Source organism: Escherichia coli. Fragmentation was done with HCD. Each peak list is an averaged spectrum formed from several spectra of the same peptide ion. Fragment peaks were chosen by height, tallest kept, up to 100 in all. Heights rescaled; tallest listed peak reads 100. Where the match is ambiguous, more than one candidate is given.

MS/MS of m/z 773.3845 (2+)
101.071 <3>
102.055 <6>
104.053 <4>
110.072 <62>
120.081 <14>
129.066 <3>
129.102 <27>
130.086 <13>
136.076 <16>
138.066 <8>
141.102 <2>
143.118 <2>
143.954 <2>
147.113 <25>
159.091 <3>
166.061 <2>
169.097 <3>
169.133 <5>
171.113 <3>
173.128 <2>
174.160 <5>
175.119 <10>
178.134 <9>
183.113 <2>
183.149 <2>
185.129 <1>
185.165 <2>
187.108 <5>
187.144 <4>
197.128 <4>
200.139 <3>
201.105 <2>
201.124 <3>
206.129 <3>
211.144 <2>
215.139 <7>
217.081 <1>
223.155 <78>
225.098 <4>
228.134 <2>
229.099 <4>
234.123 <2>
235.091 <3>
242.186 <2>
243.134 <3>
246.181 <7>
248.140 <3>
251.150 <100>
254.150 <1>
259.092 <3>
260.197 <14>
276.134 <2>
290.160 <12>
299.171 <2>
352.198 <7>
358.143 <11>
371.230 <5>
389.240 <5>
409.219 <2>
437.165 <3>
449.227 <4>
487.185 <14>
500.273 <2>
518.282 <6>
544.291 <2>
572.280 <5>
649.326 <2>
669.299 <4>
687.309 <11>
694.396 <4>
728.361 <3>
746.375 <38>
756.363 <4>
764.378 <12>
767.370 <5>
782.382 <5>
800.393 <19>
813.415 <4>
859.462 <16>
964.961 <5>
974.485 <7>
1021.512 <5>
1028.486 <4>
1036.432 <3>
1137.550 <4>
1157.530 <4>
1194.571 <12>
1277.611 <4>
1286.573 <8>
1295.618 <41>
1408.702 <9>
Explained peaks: 147.11 [y1], 260.20 [y2], 389.24 [y3], 518.28 [y4], 649.33 [y5], 746.38 [y6], 859.46 [y7], 974.49 [y8], 1137.55 [y9], 1194.57 [y10], 1295.62 [y11], 1408.70 [y12], 251.15 [b2], 352.20 [b3], 409.22 [b4], 572.28 [b5], 687.31 [b6], 800.39 [b7], 449.23 [b8(2+)], 1028.49 [b9], 1157.53 [b10], 1286.57 [b11], 129.10 [y1-H2O], 130.09 [y1-NH3], 242.19 [y2-H2O], 371.23 [y3-H2O], 500.27 [y4-H2O], 728.36 [y6-H2O], 1277.61 [y11-H2O], 669.30 [b6-H2O], 782.38 [b7-H2O], 223.16 [a2], 544.29 [a5], 764.38 [prec-H2O(2+)], 183.15 [internal LP-CO], 187.14 [internal LT-CO], 197.13 [internal LT-H2O], 201.11 [internal PM-CO], 211.14 [internal LP], 215.14 [internal LT], 229.10 [internal PM], 243.13 [internal EL], 259.09 [internal EE], 358.14 [internal PME], 437.17 [internal TGYD], 487.19 [internal PMEE], 102.06 [imm E], 104.05 [imm M], 110.07 [imm H], 136.08 [imm Y]
Ranked matches:
1. HLTGYDLPMEELK (99%)
Chemical formula: C69H108N16O22S; Share of listed intensity explained: 80%; Bond coverage: 12 of 12; Source protein: Transketolase 1 (tktA, P27302); Location: 76-88; Protein's organism: Escherichia coli